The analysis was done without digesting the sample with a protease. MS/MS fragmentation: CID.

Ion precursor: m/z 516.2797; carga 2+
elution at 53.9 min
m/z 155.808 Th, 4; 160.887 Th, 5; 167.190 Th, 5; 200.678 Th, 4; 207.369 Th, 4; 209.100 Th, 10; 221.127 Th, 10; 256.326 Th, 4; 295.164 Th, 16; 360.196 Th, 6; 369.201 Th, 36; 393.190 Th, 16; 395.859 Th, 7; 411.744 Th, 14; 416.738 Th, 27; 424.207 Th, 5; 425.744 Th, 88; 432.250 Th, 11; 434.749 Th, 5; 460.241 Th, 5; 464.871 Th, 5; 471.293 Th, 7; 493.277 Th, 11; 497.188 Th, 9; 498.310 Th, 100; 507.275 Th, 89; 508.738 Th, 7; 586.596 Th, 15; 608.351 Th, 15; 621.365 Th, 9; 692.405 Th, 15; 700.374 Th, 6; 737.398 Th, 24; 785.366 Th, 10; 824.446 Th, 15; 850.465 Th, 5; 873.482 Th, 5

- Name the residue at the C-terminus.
  Tyrosine (Y).

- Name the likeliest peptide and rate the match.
  GTAKIHELY
Reliability: 0.99

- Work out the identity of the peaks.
  y2: 295.164
b7-H2O^2+: 360.196
b7^2+: 369.201
b8-H2O^2+: 416.738
y3: 424.207
b8^2+: 425.744
b5: 471.293
int IHEL: 493.277
parent-H2O^2+: 507.275
b6: 608.351
b7: 737.398
b8: 850.465
y7: 873.482